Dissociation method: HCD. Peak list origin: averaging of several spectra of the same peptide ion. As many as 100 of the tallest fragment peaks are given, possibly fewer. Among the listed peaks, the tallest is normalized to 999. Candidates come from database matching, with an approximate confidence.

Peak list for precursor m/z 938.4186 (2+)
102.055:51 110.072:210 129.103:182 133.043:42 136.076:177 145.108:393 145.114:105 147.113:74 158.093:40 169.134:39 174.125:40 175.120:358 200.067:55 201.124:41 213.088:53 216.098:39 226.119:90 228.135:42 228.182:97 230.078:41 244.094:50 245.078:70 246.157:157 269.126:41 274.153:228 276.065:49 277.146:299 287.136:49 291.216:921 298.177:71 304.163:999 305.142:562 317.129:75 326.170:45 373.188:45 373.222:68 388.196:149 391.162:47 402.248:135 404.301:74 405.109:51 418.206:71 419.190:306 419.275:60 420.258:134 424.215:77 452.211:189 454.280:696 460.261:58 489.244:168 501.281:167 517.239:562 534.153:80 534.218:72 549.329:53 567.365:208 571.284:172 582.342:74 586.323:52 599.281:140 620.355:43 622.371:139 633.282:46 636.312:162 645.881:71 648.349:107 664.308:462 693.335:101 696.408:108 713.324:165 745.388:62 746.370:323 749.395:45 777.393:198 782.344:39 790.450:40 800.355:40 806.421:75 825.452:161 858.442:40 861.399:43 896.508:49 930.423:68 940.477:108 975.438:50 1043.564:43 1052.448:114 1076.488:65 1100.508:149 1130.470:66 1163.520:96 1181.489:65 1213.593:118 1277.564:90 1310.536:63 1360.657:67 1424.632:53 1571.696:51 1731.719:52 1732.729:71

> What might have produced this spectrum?
[+144.1021]-C[+57.0215]FFNSTNDLVDDER (99%)

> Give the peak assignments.
y1 +R 175.120, y2 +E 304.163, y3 +D 419.190, y4 +D 534.218, y5 +V 633.282, y6 +L 746.370, y7 +D 861.399, y8 +N 975.438, y9 +T 1076.488, y10 +S 1163.520, y11 +N 1277.564, y12 +F 1424.632, y13 +F 1571.696, b1 +[+144.1021]-C[+57.0215] 305.142, b2 +F 452.211, b3 +F 599.281, b4 +N 713.324, b5 +S 800.355, b8 +TND 1130.470, y1-NH3 158.093, y2-NH3 287.136, b5-H2O 782.344, a1 277.146, a2 424.215, a3 571.284, E immonium 102.055, C(cam) immonium 133.043, tag ion 145.108